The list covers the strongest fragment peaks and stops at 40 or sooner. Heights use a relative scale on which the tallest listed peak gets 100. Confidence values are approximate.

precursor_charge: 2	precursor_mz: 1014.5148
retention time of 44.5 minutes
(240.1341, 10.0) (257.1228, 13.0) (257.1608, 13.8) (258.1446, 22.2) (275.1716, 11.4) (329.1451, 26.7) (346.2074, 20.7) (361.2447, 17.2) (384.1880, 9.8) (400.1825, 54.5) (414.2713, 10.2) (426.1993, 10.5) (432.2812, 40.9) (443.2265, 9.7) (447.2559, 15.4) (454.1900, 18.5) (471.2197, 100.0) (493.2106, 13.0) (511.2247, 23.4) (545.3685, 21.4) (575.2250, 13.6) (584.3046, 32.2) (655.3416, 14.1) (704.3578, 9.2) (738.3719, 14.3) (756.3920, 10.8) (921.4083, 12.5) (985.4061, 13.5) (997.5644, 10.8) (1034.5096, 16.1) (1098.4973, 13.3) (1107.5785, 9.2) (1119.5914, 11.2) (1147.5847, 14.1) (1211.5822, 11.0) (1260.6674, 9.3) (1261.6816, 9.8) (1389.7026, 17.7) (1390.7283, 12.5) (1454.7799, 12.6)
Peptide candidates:
1. (ac)-M(ox)NRDPQNALLLEQTAQK	0.99
Mods: acetylation on the N-terminus and oxidation on M1
Chemical formula: C84H142N26O30S
Precursor mass error: +2.2 ppm
Intensity explained: 32%
Backbone bonds with an ion: 8 of 16
Protein match: EF-hand domain-containing protein (LMXM_33_2950, E9B584)
Protein positions: 1-17
Precursor neutral mass: 2027.015 Da
Residues the ladder does not order: M1-D4, P5-A8, E12-Q13, Q16-K17
What each peak is:
257.1608: y2-H2O
258.1446: y2-NH3
275.1716: y2
346.2074: y3
447.2559: y4
493.2106: b8^2
511.2247: b4-CH4SO
575.2250: b4
704.3578: y6
985.4061: b8
1098.4973: b9
1147.5847: b10-CH4SO
1211.5822: b10
1260.6674: b11-CH4SO
1261.6816: b11-CH4SO 13C
1389.7026: b12-CH4SO

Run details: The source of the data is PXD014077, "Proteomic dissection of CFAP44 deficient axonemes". Sample species: Leishmania mexicana MHOM/GT/2001/U1103. Conditions of this sample: strain: MHOM/GT/2001/U1103 Cas9 T7; material: flagellar skeletons (axonemes) of promastigotes; genotype: parental (Cas9 T7); extract: detergent- and salt-insoluble flagellar skeleton fraction. The proteins were cleaved with trypsin. Instrument: Q Exactive, HCD.